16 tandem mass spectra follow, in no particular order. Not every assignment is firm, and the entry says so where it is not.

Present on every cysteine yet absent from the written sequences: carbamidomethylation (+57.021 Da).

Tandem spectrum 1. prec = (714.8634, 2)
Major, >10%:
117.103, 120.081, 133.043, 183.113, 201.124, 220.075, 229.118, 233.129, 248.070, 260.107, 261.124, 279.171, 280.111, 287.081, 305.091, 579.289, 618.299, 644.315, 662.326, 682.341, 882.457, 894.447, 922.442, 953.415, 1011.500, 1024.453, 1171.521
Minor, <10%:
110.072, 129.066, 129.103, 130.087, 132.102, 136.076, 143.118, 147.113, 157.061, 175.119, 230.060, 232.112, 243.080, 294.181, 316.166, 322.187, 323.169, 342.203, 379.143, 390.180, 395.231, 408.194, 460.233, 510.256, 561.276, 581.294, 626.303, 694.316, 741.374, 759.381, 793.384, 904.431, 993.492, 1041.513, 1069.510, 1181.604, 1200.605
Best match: EVPPQHTTPYFL
Probability: 60%
Fragment ions:
110.07,immonium H
120.08,immonium F
132.10,y1
136.08,immonium Y
201.12,a2
229.12,b2
279.17,y2
294.18,VPP internal
323.17,PPQ internal
408.19,PYF internal
460.23,PPQH internal
561.28,PPQHT internal
662.33,PPQHTT internal
1200.61,y10

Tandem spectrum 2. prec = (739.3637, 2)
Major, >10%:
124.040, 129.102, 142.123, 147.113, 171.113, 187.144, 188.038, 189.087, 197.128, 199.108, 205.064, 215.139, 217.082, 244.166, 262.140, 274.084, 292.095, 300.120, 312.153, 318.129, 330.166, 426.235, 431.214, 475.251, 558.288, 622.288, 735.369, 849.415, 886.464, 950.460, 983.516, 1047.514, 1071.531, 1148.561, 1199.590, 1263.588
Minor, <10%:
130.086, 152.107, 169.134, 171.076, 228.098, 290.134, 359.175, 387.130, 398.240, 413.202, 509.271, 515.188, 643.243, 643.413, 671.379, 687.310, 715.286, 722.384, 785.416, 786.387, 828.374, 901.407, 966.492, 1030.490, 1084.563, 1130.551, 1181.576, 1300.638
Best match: ITDTPTNIM[Oxidation]NVDK
Probability: 99%
Precursor error: -0.1 ppm
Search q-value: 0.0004
Fragment ions:
129.10,y1-H2O
130.09,y1-NH3
147.11,y1
171.11,TP-CO internal
187.14,a2
189.09,TD-CO internal
197.13,b2-H2O
199.11,TP internal
215.14,b2
217.08,TD internal
262.14,y2
300.12,TDT-H2O internal
312.15,b3-H2O
318.13,TDT internal
330.17,b3
413.20,b4-H2O
426.24,PTNI internal
431.21,b4
475.25,y4
558.29,y5-CH4SO
622.29,y5
687.31,PTNIM[Oxidation]N internal
735.37,y6
785.42,y7-CH4SO
849.42,y7
886.46,y8-CH4SO
950.46,y8
983.52,y9-CH4SO
1030.49,y9-NH3
1047.51,y9
1084.56,y10-CH4SO
1130.55,y10-H2O
1148.56,y10
1199.59,y11-CH4SO
1263.59,y11
1300.64,y12-CH4SO

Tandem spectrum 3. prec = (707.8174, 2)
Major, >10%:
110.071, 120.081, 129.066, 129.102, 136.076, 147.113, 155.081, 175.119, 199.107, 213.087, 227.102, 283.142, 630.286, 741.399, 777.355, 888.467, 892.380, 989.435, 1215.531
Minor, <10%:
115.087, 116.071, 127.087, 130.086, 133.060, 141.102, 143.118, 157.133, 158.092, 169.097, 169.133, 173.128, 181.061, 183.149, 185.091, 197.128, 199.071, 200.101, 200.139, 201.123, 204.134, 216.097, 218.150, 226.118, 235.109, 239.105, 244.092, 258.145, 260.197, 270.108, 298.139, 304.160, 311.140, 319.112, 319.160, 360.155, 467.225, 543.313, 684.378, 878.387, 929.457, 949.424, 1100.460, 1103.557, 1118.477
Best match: GAAPEPDFYYER
Probability: 99%
Precursor error: +0.1 ppm
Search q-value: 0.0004
Source protein: KH domain-containing, RNA-binding, signal transduction-associated protein 2 isoform X1 (LOC118277122, A0A9R0DFV0)
Fragment ions:
120.08,immonium F
129.07,b2
136.08,immonium Y
141.10,AP-CO internal
158.09,y1-NH3
169.10,AP internal
175.12,y1
185.09,PD-CO internal
199.11,PE-CO internal
200.10,b3
213.09,PD internal
227.10,PE internal
283.14,FY-CO internal
298.14,APE internal
304.16,y2
311.14,FY internal
360.16,PDF internal
467.23,y3
630.29,y4
777.36,y5
892.38,y6
989.44,y7
1100.46,y8-H2O
1118.48,y8
1215.53,y9

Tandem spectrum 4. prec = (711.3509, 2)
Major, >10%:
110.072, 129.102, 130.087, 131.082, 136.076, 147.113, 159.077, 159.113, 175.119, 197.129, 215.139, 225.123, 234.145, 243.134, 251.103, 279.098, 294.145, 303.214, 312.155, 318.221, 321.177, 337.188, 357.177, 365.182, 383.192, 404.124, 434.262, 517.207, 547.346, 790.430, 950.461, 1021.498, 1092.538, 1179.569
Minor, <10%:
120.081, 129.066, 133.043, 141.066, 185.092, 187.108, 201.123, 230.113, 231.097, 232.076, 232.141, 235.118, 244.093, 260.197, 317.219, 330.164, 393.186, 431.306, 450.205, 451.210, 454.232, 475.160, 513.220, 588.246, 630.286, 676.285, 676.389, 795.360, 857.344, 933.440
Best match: ELSAACNELISSK
Probability: 99%
Precursor error: +0.3 ppm
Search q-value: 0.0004
Source protein: SFRICE_005808 (LOC118268758, A0A2H1VWJ8)
Fragment ions:
129.10,y1-H2O
130.09,y1-NH3
131.08,SA-CO internal
133.04,immonium C(cam)
141.07,SA-H2O internal
147.11,y1
159.08,SA internal
201.12,LS internal
215.14,a2
225.12,b2-H2O
230.11,SAA internal
232.08,AC internal
234.15,y2
243.13,b2
244.09,NE internal
312.16,b3-H2O
321.18,y3
330.16,b3
357.18,NEL internal
383.19,b4-H2O
404.12,CNE internal
434.26,y4
454.23,b5-H2O
475.16,ACNE internal
517.21,CNEL internal
547.35,y5
676.39,y6
790.43,y7
857.34,b8-H2O
933.44,y8-NH3
950.46,y8
1021.50,y9
1092.54,y10
1179.57,y11

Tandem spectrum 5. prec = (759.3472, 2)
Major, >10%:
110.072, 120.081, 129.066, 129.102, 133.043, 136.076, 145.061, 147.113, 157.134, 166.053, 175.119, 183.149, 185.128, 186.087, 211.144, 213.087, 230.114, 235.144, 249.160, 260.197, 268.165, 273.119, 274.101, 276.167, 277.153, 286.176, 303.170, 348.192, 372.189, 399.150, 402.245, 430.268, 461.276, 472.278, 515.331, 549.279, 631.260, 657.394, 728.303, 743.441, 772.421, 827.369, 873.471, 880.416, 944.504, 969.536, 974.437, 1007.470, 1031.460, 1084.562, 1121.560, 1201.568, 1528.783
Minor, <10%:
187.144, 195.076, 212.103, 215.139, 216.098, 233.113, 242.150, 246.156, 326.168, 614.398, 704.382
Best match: SGECDPEEVLGVAR
Probability: 99%
Precursor error: -1.9 ppm
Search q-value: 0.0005
Fragment ions:
133.04,immonium C(cam)
145.06,b2
175.12,y1
246.16,y2
274.10,b3
402.25,y4
515.33,y5
614.40,y6
743.44,y7
969.54,y9
1084.56,y10

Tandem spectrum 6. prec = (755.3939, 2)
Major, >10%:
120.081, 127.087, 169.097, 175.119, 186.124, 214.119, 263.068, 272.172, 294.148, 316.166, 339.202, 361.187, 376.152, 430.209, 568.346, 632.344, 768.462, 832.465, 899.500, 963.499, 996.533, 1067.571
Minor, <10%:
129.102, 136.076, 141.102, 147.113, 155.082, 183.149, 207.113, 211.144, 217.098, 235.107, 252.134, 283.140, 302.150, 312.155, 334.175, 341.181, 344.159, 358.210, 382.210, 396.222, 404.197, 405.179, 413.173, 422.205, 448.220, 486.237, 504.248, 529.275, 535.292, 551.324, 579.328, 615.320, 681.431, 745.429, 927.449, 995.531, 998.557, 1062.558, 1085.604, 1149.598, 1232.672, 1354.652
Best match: NVFSVMSLPLQM[Oxidation]K
Probability: 99%
Precursor error: +0.1 ppm
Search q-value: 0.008
Fragment ions:
120.08,immonium F
129.10,y1-H2O
147.11,y1
183.15,LP-CO internal
186.12,a2
207.11,FS-CO internal
211.14,LP internal
214.12,b2
217.10,FS-H2O internal
235.11,FS internal
294.15,y2
316.17,VFS-H2O internal
334.18,VFS internal
339.20,PLQ internal
344.16,b3-NH3
358.21,y3-CH4SO
361.19,b3
404.20,y3-H2O
405.18,y3-NH3
422.21,y3
430.21,b4-H2O
448.22,b4
486.24,PLQM[Oxidation] internal
529.28,b5-H2O
535.29,y4
568.35,y5-CH4SO
615.32,y5-NH3
632.34,y5
681.43,y6-CH4SO
745.43,y6
768.46,y7-CH4SO
832.47,y7
899.50,y8-CH4SO
963.50,y8
1062.56,y9
1085.60,y10-CH4SO
1149.60,y10
1232.67,y11-CH4SO

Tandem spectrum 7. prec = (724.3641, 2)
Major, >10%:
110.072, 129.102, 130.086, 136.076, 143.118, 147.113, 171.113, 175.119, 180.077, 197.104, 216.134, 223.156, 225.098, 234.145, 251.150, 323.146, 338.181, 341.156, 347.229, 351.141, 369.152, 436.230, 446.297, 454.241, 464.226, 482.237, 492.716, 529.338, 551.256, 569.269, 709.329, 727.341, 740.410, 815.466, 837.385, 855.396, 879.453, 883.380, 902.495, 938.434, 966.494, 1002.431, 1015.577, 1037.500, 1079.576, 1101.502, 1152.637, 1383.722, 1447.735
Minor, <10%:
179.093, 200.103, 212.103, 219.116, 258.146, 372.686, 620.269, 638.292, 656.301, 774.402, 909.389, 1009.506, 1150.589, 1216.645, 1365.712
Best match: SGSHLSSAQM[Oxidation]VLSK
Probability: 99%
Precursor error: -0.0 ppm
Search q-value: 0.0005
Fragment ions:
110.07,immonium H
129.10,y1-H2O
130.09,y1-NH3
147.11,y1
197.10,SH-CO internal
200.10,AQ internal
216.13,y2-H2O
223.16,HL-CO internal
225.10,SH internal
234.15,y2
251.15,HL internal
338.18,SHL internal
341.16,a4
347.23,y3
351.14,b4-H2O
369.15,b4
446.30,y4
454.24,a5
464.23,b5-H2O
482.24,b5
492.72,b10-H2O++
529.34,y5-CH4SO
551.26,b11++
569.27,b6
638.29,b7-H2O
656.30,b7
709.33,b8-H2O
727.34,b8
815.47,y8-CH4SO
837.39,b9-H2O
855.40,b9
879.45,y8
902.50,y9-CH4SO
938.43,b10-CH4SO
966.49,y9
1002.43,b10
1015.58,y10-CH4SO
1037.50,b11-CH4SO
1079.58,y10
1101.50,b11
1150.59,b12-CH4SO
1152.64,y11-CH4SO
1216.65,y11

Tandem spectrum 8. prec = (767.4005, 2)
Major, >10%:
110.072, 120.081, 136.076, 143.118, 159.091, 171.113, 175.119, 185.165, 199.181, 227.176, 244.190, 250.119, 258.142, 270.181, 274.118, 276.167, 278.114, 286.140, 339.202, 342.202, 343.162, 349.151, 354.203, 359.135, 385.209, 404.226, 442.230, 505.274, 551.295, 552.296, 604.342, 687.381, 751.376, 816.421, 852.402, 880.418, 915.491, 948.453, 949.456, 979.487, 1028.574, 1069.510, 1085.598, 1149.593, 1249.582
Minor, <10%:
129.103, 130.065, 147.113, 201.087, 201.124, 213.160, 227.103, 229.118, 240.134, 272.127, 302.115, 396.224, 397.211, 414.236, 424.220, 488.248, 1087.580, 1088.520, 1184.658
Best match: GDLVGIVEM[Oxidation]VTQTR
Probability: 98%
Precursor error: -0.3 ppm
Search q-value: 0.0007
Fragment ions:
175.12,y1
258.14,a3
270.18,LVG internal
276.17,y2
286.14,b3
342.20,IVE internal
385.21,b4
404.23,y3
414.24,a5
424.22,b5-H2O
442.23,b5
488.25,y4-NH3
505.27,y4
604.34,y5
687.38,y6-CH4SO
751.38,y6
816.42,y7-CH4SO
880.42,y7
915.49,y8-CH4SO
979.49,y8
1028.57,y9-CH4SO
1085.60,y10-CH4SO
1149.59,y10
1184.66,y11-CH4SO

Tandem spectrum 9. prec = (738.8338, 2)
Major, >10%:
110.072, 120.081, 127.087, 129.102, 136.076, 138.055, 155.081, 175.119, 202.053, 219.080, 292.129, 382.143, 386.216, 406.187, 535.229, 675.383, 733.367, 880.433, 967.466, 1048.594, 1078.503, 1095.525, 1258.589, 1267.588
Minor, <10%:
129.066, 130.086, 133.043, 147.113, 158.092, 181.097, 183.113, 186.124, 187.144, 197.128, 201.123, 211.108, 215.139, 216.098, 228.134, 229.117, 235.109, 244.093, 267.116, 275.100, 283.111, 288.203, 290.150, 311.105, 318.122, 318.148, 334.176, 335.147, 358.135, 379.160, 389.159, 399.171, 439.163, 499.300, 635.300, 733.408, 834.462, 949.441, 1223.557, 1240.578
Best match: AM[Oxidation]YQSFVVEACR
Probability: 99%
Precursor error: -0.5 ppm
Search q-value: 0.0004
Fragment ions:
120.08,immonium F
133.04,immonium C(cam)
136.08,immonium Y
155.08,b2-CH4SO
158.09,y1-NH3
175.12,y1
201.12,VE-CO internal
211.11,VE-H2O internal
216.10,QS internal
219.08,b2
229.12,VE internal
235.11,SF internal
283.11,M[Oxidation]Y-CO internal
292.13,YQ internal
311.11,M[Oxidation]Y internal
318.12,y2-NH3
334.18,SFV internal
335.15,y2
379.16,YQS internal
382.14,b3
389.16,y3-NH3
406.19,y3
439.16,M[Oxidation]YQ internal
535.23,y4
733.37,y6
880.43,y7
967.47,y8
1078.50,y9-NH3
1095.53,y9
1240.58,y10-H2O
1258.59,y10

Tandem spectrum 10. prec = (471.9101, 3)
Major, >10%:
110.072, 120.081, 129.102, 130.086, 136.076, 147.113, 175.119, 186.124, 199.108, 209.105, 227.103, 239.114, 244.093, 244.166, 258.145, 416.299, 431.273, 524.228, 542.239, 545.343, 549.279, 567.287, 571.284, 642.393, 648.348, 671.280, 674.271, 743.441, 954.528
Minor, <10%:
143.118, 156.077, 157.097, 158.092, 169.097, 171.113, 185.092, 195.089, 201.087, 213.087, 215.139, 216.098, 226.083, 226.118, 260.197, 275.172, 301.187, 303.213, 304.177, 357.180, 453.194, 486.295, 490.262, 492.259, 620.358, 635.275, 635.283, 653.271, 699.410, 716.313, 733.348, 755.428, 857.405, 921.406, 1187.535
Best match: HTTMAETPELKR
Probability: 99%
Precursor error: +0.2 ppm
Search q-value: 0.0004
Fragment ions:
110.07,immonium H
158.09,y1-NH3
171.11,TP-CO internal
175.12,y1
199.11,TP internal
201.09,AE internal
227.10,b4-H2O++
239.11,b2
303.21,y2
416.30,y3
453.19,b4-H2O
524.23,b5-H2O
542.24,b5
545.34,y4
642.39,y5
653.27,b6-H2O
671.28,b6
743.44,y6

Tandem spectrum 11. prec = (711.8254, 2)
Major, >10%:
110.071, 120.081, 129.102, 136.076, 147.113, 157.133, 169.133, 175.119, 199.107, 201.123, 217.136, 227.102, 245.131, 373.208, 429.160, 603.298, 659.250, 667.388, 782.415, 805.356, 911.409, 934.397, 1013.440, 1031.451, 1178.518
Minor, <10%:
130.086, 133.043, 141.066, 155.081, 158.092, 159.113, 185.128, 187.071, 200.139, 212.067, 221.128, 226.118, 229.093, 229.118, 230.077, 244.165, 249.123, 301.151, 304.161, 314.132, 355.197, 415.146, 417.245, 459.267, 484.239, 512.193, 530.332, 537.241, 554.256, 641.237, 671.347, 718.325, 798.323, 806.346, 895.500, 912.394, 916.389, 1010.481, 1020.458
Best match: IMFPESDTEPEK
Probability: 99%
Precursor error: -1.5 ppm
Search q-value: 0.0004
Fragment ions:
120.08,immonium F
129.10,y1-H2O
130.09,y1-NH3
147.11,y1
199.11,PE-CO internal
217.14,a2
227.10,PE internal
245.13,b2
314.13,PES internal
355.20,y3-H2O
373.21,y3
429.16,PESD internal
484.24,y4-H2O
603.30,y5
659.25,PESDTE internal
718.33,y6
805.36,y7
916.39,y8-H2O
934.40,y8
1013.44,y9-H2O
1031.45,y9
1178.52,y10

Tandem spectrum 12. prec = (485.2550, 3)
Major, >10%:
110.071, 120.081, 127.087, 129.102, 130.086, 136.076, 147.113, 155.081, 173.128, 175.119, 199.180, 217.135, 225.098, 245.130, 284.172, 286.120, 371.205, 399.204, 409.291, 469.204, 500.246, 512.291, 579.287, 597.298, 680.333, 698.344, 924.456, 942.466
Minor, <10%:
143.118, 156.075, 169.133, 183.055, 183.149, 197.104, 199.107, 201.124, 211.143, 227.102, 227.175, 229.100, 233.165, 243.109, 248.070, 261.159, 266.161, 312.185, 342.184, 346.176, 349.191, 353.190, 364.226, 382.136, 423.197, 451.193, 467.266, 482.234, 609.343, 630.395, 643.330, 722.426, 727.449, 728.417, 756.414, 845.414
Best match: GPMILPFTPESHK
Probability: 99%
Precursor error: -0.2 ppm
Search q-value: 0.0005
Fragment ions:
110.07,immonium H
120.08,immonium F
127.09,a2
129.10,y1-H2O
130.09,y1-NH3
147.11,y1
155.08,b2
183.15,LP-CO internal
197.10,SH-CO internal
199.11,TP internal
199.18,IL-CO internal
211.14,LP internal
217.14,MI-CO internal
225.10,SH internal
227.10,PE internal
227.18,IL internal
229.10,PM internal
245.13,MI internal
266.16,y2-H2O
284.17,y2
286.12,b3
342.18,PMI internal
346.18,PFT internal
353.19,y3-H2O
371.21,y3
399.20,b4
451.19,PESH internal
482.23,y4-H2O
500.25,y4
512.29,b5
579.29,y5-H2O
597.30,y5
609.34,b6
680.33,y6-H2O
698.34,y6
728.42,a7
756.41,b7
845.41,y7
924.46,y8-H2O
942.47,y8

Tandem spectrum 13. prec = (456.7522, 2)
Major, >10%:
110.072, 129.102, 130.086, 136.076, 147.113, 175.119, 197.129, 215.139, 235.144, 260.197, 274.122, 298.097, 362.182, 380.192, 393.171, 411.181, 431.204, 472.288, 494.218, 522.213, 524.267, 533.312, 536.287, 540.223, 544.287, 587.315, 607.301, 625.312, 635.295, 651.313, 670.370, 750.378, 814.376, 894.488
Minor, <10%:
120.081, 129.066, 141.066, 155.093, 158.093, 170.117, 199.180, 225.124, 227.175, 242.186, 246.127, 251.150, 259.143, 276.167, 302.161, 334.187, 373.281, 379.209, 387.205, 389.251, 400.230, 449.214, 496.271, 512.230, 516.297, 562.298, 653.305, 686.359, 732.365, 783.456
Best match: ELHCLLK
Probability: 99%
Precursor error: -0.0 ppm
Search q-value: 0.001
Fragment ions:
110.07,immonium H
129.10,y1-H2O
130.09,y1-NH3
147.11,y1
215.14,a2
225.12,b2-H2O
242.19,y2-H2O
260.20,y2
362.18,b3-H2O
373.28,y3
380.19,b3
387.21,CLL internal
411.18,LHC internal
512.23,a4
522.21,b4-H2O
524.27,LHCL internal
533.31,y4
540.22,b4
625.31,a5
635.30,b5-H2O
653.31,b5
670.37,y5
783.46,y6

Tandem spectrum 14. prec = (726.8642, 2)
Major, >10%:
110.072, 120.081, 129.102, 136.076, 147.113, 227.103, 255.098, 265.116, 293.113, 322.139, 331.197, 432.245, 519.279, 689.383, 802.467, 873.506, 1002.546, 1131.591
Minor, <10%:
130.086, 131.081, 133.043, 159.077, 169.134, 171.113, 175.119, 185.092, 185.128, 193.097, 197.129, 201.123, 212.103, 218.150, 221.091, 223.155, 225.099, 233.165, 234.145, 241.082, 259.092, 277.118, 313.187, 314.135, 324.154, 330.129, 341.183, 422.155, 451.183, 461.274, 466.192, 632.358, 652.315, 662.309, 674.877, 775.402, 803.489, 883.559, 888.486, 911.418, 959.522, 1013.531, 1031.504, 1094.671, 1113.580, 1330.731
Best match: TGYEEALGISTPSK
Probability: 99%
Precursor error: -0.4 ppm
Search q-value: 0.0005
Fragment ions:
129.10,y1-H2O
130.09,y1-NH3
131.08,a2
136.08,immonium Y
147.11,y1
159.08,b2
171.11,LG internal
185.09,PS internal
185.13,AL internal
193.10,GY-CO internal
201.12,IS internal
221.09,GY internal
234.15,y2
241.08,EE-H2O internal
259.09,EE internal
265.12,YE-CO internal
293.11,YE internal
313.19,y3-H2O
322.14,b3
330.13,EEA internal
331.20,y3
422.16,YEE internal
432.25,y4
451.18,b4
519.28,y5
632.36,y6
689.38,y7
802.47,y8
873.51,y9
1002.55,y10
1113.58,y11-H2O
1131.59,y11

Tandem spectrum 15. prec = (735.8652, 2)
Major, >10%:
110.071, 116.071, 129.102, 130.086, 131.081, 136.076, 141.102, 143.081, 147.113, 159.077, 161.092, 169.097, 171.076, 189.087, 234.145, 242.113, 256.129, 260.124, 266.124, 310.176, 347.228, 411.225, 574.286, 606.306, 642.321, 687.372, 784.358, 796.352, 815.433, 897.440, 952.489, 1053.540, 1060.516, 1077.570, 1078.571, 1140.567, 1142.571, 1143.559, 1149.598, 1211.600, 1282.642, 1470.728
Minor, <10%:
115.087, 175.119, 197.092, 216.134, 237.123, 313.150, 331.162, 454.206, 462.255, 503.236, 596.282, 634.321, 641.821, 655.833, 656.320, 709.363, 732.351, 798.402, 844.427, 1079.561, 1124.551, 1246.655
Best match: STAASTHQLYTYK
Probability: 99%
Precursor error: +0.5 ppm
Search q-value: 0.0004
Fragment ions:
110.07,immonium H
115.09,AA-CO internal
129.10,y1-H2O
130.09,y1-NH3
131.08,AS-CO internal
136.08,immonium Y
143.08,AA internal
147.11,y1
159.08,AS internal
161.09,a2
171.08,b2-H2O
189.09,b2
242.11,b3-H2O
260.12,b3
266.12,HQ internal
310.18,y2
313.15,b4-H2O
331.16,b4
411.23,y3
454.21,STHQ internal
574.29,y4
606.31,y10++
641.82,y11++
687.37,y5
784.36,b8
798.40,y6-NH3
815.43,y6
897.44,b9
952.49,y7
1053.54,y8
1140.57,y9
1211.60,y10
1282.64,y11
1470.73,p

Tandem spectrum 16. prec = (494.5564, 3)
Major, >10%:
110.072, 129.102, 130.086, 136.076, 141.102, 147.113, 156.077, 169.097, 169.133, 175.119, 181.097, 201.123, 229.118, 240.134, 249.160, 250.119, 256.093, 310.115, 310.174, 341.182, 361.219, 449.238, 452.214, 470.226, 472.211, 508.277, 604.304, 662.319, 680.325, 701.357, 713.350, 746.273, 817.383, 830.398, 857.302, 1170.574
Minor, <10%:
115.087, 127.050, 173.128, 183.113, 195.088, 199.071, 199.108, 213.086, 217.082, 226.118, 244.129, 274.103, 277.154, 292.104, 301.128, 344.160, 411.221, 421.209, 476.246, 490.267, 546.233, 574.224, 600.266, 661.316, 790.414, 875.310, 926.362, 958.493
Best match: VEGSEYHGDPTYK
Probability: 99%
Precursor error: +0.2 ppm
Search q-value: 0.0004
Source protein: Glycerol-3-phosphate acyltransferase 1, mitochondrial isoform X1 (LOC118270204, A0A9R0DWH4)
Fragment ions:
110.07,immonium H
129.10,y1-H2O
130.09,y1-NH3
136.08,immonium Y
147.11,y1
201.12,a2
229.12,b2
256.09,EGS-H2O internal
274.10,EGS internal
310.12,HGD internal
310.17,y2
411.22,y3
490.27,y4-H2O
508.28,y4
662.32,y6-H2O
680.33,y6
817.38,y7

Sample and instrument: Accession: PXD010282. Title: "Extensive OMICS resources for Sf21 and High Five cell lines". Species listed for the study: Spodoptera frugiperda and Trichoplusia ni. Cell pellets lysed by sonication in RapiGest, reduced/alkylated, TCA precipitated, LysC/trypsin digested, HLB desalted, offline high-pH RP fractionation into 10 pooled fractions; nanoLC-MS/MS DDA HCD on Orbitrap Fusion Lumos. The digest was prepared with trypsin. Charge deconvolution was applied to those fragments whose charge was readable.